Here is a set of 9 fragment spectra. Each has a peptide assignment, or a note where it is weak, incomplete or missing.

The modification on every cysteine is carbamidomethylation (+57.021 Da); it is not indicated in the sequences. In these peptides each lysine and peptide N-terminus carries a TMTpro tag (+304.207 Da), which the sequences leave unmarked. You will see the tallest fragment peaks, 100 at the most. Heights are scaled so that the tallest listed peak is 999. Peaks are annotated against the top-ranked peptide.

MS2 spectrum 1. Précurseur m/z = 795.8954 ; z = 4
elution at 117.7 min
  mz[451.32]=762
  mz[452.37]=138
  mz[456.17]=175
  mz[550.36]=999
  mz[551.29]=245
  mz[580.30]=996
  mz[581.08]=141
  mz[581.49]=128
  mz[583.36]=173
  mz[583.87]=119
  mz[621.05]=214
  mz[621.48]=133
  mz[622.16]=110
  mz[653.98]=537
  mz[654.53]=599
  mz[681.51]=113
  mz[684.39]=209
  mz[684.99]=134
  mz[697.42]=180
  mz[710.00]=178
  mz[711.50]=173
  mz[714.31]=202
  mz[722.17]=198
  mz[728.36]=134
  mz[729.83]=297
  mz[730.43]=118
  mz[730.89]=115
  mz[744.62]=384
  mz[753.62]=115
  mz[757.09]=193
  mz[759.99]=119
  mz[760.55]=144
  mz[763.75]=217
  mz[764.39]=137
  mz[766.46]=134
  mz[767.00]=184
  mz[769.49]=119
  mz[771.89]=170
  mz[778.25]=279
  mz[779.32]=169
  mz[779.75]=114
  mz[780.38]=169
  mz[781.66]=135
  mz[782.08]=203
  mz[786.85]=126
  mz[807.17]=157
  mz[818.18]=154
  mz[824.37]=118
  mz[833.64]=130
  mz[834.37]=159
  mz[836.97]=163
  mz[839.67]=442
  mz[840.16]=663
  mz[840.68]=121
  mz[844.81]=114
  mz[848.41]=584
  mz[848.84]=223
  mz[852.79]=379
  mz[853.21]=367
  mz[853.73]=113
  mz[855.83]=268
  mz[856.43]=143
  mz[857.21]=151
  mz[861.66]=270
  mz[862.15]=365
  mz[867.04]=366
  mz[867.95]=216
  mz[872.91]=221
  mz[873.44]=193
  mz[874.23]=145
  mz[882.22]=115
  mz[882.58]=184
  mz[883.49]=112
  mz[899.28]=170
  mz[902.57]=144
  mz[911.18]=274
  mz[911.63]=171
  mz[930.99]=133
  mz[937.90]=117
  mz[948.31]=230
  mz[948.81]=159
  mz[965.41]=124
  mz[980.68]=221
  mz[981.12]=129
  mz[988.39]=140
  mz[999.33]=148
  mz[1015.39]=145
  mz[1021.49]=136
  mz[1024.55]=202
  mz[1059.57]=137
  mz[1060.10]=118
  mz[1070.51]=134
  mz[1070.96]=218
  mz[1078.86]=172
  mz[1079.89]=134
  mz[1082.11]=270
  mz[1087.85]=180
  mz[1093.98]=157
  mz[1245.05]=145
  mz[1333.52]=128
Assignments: {"y1": 451.32, "y1 M+1": 452.37, "y2": 580.30, "b4": 840.16, "y5": 867.04, "y5 M+1": 867.95, "b5": 911.18, "b13^2": 948.81, "b14^2": 999.33, "y16^2": 1021.49, "y17^2": 1078.86}
Peptide: LCYVALDFEQEMATAASSSSLEK with a sodium ion in place of a proton (+21.982 Da); the site is not settled
Confidence: 40%

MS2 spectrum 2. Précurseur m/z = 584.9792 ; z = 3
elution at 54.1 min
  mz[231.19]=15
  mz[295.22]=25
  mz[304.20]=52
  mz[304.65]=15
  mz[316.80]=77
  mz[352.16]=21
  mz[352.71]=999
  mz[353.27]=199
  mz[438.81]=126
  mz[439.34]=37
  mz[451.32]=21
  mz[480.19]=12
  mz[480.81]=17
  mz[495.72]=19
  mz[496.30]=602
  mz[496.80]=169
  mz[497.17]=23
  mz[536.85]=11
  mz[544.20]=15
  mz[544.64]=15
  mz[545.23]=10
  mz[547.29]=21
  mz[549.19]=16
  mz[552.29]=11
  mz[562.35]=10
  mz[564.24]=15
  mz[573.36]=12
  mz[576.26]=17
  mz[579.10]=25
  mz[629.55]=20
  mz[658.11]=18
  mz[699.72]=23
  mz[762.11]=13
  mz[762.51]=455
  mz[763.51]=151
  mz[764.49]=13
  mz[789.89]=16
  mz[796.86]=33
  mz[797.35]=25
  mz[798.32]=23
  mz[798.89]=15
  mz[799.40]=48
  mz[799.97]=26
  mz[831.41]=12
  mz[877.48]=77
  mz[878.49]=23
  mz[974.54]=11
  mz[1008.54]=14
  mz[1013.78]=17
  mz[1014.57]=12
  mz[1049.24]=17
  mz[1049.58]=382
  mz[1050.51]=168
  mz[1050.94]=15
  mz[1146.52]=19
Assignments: {"b2^2": 295.22, "b3^2": 352.71, "b5^2": 438.81, "b6^2": 496.30, "parent-18^3": 579.10, "y6": 762.51, "y6 M+1": 763.51, "y7": 877.48, "y7 M+1": 878.49, "y9": 1049.58, "y9 M+1": 1050.51}
Peptide: RQN(deam)GDDPLLTYR
Confidence: 95%
Chemical formula: C69[13C]7H122N20[15N]2O25
Source protein: Prelamin-A/C (LMNA, P02545)
Residues whose order the peaks leave open: R1-Q2, G4-D5, P7-R12

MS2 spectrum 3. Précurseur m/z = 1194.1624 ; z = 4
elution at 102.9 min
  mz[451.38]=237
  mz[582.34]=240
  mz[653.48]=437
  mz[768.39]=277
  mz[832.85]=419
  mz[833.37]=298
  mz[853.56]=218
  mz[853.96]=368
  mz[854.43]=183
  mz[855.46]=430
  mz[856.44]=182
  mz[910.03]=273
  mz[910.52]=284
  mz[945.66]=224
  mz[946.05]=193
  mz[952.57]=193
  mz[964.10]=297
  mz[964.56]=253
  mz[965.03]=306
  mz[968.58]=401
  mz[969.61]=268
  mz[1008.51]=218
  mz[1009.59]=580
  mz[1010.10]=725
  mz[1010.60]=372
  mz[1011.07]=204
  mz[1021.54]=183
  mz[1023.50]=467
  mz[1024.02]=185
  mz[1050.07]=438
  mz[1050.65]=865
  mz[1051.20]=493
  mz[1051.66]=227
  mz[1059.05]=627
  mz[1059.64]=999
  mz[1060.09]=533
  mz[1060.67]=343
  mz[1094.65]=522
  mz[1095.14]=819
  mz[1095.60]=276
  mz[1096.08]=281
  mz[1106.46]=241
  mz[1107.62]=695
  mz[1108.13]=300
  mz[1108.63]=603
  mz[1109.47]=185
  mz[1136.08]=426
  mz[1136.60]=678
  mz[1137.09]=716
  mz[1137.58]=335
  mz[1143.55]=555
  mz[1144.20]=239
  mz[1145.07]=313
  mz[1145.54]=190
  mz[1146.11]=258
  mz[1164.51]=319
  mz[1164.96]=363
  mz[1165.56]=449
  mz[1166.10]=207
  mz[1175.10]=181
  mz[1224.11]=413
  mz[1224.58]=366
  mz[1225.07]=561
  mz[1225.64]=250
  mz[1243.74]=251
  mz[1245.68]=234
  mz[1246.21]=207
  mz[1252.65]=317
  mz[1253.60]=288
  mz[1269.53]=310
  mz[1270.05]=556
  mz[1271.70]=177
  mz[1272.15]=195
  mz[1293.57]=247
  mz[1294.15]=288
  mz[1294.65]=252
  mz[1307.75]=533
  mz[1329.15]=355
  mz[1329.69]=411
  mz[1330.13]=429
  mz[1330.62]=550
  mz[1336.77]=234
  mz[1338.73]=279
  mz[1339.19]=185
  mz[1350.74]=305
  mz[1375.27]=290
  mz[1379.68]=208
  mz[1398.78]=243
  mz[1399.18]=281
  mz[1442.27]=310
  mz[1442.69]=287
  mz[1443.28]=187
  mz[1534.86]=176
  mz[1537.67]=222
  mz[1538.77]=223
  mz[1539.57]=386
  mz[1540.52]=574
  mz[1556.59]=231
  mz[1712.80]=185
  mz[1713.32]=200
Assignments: {"y1": 451.38, "y2": 582.34, "y3": 653.48, "y4": 768.39, "b10^2": 853.56, "y5": 855.46, "y5 M+1": 856.44, "b11^2": 910.03, "b12^2": 945.66, "b3": 952.57, "y12^2": 964.10, "y6": 968.58, "y6 M+1": 969.61, "b13^2": 1009.59, "b15^2": 1094.65, "b16^2": 1145.54, "b18^2": 1245.68, "y9": 1252.65, "y9 M+1": 1253.60, "y19^2": 1294.15, "y20^2": 1329.15, "b20^2": 1338.73, "b7": 1350.74, "y24^2": 1534.86, "y27^2": 1712.80}
Peptide: QSKPVTTPEEIAQVATISAN(deam)GDKEIGNIISDAMK
Confidence: 75%
Other contenders: QSKPVTTPEEIAQVATISANGDKEIGN(deam)IISDAMK (confidence 15%)
Source protein: 60 kDa heat shock protein, mitochondrial (HSPD1, P10809)

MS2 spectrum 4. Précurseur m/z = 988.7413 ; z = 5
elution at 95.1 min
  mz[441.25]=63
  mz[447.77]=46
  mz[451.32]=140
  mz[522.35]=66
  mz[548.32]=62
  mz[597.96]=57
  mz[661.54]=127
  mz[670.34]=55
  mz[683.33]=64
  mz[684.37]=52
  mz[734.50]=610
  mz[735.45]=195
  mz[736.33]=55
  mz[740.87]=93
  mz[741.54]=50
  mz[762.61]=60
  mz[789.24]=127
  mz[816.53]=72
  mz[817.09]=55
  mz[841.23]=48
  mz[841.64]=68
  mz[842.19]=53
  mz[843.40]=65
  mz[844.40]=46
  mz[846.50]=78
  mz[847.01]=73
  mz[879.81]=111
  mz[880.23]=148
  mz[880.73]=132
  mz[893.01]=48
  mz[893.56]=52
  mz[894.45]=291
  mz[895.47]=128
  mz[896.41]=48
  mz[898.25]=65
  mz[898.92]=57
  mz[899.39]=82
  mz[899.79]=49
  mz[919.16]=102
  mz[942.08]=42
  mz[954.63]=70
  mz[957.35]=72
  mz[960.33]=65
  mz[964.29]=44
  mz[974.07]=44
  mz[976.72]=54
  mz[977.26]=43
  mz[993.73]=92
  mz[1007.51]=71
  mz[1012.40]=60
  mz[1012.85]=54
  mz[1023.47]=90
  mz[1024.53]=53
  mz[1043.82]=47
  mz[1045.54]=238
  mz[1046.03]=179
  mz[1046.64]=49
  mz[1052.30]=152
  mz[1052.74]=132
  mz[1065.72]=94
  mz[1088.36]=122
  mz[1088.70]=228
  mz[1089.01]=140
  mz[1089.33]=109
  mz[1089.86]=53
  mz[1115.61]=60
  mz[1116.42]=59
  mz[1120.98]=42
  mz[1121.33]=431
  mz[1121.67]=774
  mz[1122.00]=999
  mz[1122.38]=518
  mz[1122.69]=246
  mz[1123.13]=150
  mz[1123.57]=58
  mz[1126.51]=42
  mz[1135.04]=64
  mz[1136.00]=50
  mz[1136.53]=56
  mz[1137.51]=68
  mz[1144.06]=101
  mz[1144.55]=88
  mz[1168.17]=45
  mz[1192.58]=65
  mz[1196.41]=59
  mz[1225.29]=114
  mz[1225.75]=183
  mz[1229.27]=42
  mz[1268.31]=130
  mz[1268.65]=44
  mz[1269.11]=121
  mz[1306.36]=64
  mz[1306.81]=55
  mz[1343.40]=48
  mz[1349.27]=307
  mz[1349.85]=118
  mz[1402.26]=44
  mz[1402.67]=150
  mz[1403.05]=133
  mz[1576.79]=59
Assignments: {"y1": 451.32, "y2": 522.35, "y4": 734.50, "y4 M+1": 735.45, "b9^2 or y10^2": 740.87, "b10^2 or y11^2": 789.24, "b3": 893.56, "y5": 894.45, "y5 M+1": 895.47, "y6": 1023.47, "y6 M+1": 1024.53, "b23^3": 1045.54, "b24^3": 1088.36, "y26^3 or b25^3": 1121.33, "y18^2": 1122.38, "y7": 1136.53, "b28^3": 1225.29, "b29^3": 1268.31, "y33^3": 1349.27}
Peptide: VKGDADVSVPKLEGDLTGPSVGVEVPDVELECPDAK selected as M+2
Confidence: 99%
Chemical formula: C192[13C]28H362N44[15N]8O71S
Source protein: Neuroblast differentiation-associated protein AHNAK (AHNAK, Q09666)
Residues whose order the peaks leave open: V1-G3, D4-G18, P19-V23, V25-V28, P33-D34

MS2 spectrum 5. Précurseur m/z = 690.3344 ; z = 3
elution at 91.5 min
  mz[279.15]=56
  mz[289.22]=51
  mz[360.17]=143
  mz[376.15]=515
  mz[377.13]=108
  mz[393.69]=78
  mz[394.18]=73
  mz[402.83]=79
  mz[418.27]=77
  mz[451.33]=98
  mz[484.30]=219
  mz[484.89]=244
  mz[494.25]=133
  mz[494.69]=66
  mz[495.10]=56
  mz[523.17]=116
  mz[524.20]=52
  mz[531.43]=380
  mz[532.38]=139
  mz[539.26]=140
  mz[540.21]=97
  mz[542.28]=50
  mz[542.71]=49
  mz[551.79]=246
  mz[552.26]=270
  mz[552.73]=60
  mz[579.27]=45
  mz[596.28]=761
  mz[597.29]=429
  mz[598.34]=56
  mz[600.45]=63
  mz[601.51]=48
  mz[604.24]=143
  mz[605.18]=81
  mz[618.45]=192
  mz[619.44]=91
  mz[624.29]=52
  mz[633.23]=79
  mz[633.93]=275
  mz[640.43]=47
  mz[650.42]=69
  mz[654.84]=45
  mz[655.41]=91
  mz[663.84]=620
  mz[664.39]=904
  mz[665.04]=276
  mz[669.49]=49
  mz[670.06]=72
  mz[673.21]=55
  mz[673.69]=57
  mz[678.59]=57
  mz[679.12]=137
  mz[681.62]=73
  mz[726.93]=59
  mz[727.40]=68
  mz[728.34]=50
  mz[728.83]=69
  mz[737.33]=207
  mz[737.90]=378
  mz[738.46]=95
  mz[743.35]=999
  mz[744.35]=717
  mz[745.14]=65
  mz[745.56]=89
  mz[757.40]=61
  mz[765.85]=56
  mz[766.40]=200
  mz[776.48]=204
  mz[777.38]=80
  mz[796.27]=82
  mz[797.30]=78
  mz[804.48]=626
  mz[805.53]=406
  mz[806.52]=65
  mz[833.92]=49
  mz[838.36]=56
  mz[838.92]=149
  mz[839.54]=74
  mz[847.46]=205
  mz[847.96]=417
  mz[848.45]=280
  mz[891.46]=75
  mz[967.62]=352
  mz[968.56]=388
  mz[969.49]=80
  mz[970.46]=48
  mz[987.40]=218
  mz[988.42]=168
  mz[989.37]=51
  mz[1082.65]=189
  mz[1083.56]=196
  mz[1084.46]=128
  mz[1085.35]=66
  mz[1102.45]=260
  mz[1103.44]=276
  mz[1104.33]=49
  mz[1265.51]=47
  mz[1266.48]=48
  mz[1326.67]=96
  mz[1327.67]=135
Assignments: {"y2": 289.22, "y3": 376.15, "y3 M+1": 377.13, "b1": 418.27, "b5^2": 484.30, "y8^2": 494.25, "b2": 531.43, "b2 M+1": 532.38, "y4": 539.26, "y9^2": 551.79, "y5-17": 579.27, "y5": 596.28, "b3-18": 600.45, "b3": 618.45, "b3 M+1": 619.44, "y10^2": 633.23, "b8-18^2": 654.84, "b8^2": 663.84, "b9^2": 737.33, "y6": 743.35, "b10^2": 765.85, "a4": 776.48, "b4": 804.48, "b4 M+1": 805.53, "b11-18^2": 838.36, "b11^2": 847.46, "b5": 967.62, "y8": 987.40, "y8 M+1": 988.42, "b6": 1082.65, "y9": 1102.45, "y10": 1265.51, "b8": 1326.67}
Peptide: LISWYDN(deam)EFGYSNR
Confidence: 90%
Chemical formula: C89[13C]7H134N20[15N]2O29
Source protein: Glyceraldehyde-3-phosphate dehydrogenase (GAPDH, P04406)
Residues whose order the peaks leave open: N7-E8, N13-R14

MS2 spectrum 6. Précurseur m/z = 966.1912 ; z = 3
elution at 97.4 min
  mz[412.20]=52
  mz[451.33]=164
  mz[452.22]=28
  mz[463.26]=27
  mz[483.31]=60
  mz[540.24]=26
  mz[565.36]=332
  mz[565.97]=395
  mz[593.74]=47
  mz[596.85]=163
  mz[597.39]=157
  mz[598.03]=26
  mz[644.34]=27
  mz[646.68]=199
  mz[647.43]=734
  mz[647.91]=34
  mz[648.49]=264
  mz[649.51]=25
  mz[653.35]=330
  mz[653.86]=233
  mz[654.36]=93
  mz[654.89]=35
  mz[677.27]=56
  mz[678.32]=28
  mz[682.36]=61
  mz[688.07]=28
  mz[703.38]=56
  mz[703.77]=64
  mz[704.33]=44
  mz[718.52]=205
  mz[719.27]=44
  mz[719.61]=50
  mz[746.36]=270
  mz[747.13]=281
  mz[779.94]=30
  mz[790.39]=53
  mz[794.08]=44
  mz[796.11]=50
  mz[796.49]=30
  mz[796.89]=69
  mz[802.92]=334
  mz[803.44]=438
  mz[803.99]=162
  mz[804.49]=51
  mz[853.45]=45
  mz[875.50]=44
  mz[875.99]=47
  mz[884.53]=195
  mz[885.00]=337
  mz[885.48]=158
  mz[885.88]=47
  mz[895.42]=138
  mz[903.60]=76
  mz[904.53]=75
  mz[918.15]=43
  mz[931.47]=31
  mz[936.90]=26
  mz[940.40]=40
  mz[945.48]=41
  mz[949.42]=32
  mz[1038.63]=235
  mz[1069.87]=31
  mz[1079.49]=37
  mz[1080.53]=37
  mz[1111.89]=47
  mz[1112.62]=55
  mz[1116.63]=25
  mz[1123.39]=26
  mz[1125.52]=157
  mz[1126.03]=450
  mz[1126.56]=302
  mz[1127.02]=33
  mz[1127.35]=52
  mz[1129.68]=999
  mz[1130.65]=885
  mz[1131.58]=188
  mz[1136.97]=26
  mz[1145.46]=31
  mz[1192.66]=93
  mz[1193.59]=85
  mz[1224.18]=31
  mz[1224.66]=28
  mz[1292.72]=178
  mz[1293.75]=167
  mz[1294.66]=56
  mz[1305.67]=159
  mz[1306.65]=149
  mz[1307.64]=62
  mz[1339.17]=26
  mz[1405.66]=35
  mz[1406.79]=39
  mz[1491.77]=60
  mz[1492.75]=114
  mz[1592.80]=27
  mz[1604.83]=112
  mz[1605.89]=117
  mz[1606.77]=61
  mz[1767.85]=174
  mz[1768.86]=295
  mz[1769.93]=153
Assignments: {"y1": 451.33, "y1 M+1": 452.22, "y8^2": 565.36, "b8^2": 596.85, "y3": 647.43, "b9^2": 653.35, "y10^2": 703.38, "y4": 718.52, "b11^2": 746.36, "b5": 790.39, "y12^2": 796.49, "b12^2": 802.92, "b13-18^2": 875.50, "b13^2": 884.53, "y6": 903.60, "b7": 1079.49, "y8-17": 1112.62, "b18^2": 1126.03, "y8": 1129.68, "y8 M+1": 1130.65, "b8": 1192.66, "b8 M+1": 1193.59, "y9": 1292.72, "y9 M+1": 1293.75, "b9": 1305.67, "b9 M+1": 1306.65, "b11": 1491.77, "b12": 1604.83, "b12 M+1": 1605.89, "b13": 1767.85}
Peptide: DGTVLCELIN(deam)ALYPEGQAPVK
Confidence: 95%
Chemical formula: C117[13C]14H212N26[15N]4O40S
Source protein: Transgelin-2 (TAGLN2, P37802)
Residues whose order the peaks leave open: D1-L5, C6-E7, N10-A11, P14-E15, G16-Q17, P19-V20

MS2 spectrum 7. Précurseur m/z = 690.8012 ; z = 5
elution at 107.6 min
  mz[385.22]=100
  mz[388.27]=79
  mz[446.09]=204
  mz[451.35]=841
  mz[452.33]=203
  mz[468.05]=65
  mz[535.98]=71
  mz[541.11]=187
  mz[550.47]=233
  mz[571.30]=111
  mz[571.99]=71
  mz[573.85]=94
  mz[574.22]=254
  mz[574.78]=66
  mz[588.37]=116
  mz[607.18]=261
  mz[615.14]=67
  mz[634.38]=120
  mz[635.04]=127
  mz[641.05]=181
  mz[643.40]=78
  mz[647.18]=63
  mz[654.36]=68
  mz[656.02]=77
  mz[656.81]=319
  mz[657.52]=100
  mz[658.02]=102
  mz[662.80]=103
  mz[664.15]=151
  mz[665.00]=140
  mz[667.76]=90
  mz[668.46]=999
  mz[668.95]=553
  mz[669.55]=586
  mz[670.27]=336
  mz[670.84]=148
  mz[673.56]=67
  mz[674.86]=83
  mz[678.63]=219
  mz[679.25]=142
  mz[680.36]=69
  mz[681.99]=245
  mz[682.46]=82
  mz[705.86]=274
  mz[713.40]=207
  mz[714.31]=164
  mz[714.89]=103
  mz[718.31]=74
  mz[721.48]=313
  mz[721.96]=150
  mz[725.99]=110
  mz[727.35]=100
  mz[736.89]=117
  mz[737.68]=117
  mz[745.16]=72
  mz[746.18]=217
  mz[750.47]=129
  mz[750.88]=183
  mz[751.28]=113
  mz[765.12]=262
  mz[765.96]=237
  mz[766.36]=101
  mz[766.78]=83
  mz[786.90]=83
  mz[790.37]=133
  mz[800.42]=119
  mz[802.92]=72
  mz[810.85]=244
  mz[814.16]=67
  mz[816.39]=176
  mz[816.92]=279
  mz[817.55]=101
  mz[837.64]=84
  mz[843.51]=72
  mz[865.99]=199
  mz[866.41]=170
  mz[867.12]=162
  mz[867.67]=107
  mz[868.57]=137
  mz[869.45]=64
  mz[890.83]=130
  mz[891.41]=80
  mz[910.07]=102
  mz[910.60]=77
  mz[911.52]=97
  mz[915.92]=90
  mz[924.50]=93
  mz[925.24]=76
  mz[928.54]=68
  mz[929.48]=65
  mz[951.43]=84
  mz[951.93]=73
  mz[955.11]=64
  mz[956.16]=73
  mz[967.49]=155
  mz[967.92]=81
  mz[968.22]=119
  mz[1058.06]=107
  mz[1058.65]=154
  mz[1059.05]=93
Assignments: {"y1": 451.35, "y1 M+1": 452.33, "y2": 550.47, "b3": 634.38, "y9^2": 656.81, "b7^2": 668.46, "b5": 790.37, "y12^2": 816.39, "y13^2": 865.99, "b12^2": 910.07, "y17^2": 1058.06}
Peptide: VETGVLKPGMVVTFAPVNVTTEVK and a sodium ion in place of a proton (+21.982 Da), position not fixed by the fragments
Confidence: 90%

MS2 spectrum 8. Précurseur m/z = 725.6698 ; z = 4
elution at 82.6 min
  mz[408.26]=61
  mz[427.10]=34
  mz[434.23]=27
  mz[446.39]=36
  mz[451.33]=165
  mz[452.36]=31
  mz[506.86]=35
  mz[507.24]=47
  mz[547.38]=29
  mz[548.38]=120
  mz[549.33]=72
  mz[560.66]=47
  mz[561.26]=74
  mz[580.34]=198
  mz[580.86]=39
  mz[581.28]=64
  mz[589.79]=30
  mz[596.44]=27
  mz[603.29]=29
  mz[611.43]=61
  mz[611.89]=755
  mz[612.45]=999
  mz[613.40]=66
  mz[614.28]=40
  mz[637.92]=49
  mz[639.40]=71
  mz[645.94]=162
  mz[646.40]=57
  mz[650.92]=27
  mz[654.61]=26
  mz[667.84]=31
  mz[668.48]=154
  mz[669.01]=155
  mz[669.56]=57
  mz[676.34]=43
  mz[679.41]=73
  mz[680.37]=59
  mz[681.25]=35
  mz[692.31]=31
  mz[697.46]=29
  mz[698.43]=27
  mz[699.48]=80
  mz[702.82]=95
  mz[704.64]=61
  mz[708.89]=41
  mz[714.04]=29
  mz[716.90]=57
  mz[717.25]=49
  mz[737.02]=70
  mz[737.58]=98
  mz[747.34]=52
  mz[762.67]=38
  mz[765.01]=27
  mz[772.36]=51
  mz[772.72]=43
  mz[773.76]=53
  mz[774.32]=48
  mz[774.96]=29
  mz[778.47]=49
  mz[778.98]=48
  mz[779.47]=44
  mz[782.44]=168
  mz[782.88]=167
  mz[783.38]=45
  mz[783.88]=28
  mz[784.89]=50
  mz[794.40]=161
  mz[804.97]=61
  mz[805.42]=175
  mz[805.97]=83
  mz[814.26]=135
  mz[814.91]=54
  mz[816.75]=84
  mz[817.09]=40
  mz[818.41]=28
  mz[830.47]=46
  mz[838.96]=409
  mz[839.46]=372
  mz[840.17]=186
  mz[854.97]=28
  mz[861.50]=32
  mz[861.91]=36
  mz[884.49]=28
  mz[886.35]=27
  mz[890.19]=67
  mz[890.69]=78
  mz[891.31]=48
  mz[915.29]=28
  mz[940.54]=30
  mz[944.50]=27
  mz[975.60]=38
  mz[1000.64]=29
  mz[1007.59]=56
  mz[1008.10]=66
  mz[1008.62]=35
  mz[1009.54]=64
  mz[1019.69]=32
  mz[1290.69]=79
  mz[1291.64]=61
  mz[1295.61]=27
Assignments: {"y1": 451.33, "y1 M+1": 452.36, "y2": 580.34, "y5^2": 611.89, "b9^2": 645.94, "y6^2": 668.48, "b3": 679.41, "y13^3": 702.82, "b11^2": 782.44, "b4": 794.40, "y8^2": 805.42, "b12^2": 838.96, "b9": 1290.69, "b9 M+1": 1291.64}
Peptide: CITDPQTGLCLLPLKEK selected as M+1
Confidence: 99%
Chemical formula: C110[13C]21H223N25[15N]6O36S2
Source protein: Plectin (PLEC, Q15149)
Residues whose order the peaks leave open: C1-T3, P5-L9, C10-L11, P13-K15

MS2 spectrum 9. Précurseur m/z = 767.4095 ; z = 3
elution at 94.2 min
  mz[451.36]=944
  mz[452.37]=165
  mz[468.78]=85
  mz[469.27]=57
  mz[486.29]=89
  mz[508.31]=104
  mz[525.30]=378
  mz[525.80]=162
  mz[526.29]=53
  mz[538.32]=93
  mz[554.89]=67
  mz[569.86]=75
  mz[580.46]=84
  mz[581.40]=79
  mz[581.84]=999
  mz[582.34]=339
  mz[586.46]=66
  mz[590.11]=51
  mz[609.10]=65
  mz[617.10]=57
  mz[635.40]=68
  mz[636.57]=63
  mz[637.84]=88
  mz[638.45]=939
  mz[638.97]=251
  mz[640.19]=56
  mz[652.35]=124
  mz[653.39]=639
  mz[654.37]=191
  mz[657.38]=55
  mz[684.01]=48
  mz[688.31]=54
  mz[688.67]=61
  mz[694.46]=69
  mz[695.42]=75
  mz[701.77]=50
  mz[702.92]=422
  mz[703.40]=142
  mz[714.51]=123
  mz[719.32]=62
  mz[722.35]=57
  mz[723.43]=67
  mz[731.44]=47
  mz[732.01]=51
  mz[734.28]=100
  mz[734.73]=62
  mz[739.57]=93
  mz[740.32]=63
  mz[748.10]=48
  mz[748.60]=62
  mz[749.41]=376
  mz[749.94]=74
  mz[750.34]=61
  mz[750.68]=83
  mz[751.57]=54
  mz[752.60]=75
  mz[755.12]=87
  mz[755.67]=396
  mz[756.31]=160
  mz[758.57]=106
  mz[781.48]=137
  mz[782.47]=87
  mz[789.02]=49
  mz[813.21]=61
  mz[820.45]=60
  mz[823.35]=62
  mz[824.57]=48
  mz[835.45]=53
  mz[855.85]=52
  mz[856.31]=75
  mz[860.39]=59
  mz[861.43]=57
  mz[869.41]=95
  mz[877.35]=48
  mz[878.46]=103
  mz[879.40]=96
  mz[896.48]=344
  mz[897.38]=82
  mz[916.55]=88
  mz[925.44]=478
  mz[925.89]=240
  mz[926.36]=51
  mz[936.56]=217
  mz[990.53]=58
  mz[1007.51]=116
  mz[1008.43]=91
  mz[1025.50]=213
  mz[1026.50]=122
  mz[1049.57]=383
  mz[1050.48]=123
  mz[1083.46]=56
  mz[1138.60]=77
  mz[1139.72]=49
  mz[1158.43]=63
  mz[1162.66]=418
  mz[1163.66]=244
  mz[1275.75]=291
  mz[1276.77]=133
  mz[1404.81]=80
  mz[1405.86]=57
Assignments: {"y1": 451.36, "y1 M+1": 452.37, "b6^2": 525.30, "y2": 538.32, "y7^2": 569.86, "b7^2": 581.84, "y3-18": 635.40, "b8^2": 638.45, "y3": 653.39, "y3 M+1": 654.37, "b9^2": 702.92, "y10^2": 739.57, "y4": 781.48, "y4 M+1": 782.47, "b4": 823.35, "y5-18": 878.46, "y5": 896.48, "y5 M+1": 897.38, "b13-18^2": 916.55, "b13^2": 925.44, "b5": 936.56, "y6-18": 1007.51, "y6-18 M+1": 1008.43, "y6": 1025.50, "y6 M+1": 1026.50, "b6": 1049.57, "b6 M+1": 1050.48, "y7": 1138.60, "y7 M+1": 1139.72, "b7": 1162.66, "b7 M+1": 1163.66, "b8": 1275.75, "b8 M+1": 1276.77, "b9": 1404.81, "b9 M+1": 1405.86}
Peptide: MEEEILLLEDQN(deam)SK
Confidence: 80%
Other contenders: MEEEILLLEDQ(deam)NSK (confidence 15%)
Source protein: Myosin-10 (MYH10, P35580)

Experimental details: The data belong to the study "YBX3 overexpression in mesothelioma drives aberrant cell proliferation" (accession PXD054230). The sample under study is from Homo sapiens. Experimental condition: material: cultured cells; mixed conditions: mesothelioma patient-derived cell lines 7T, 8T, 13T and healthy primary control cells. The protease used was trypsin. The fragmentation method was CID, and the measurements were made on Orbitrap Fusion Lumos. Low-resolution MS/MS; allow 0.5 m/z on fragment masses.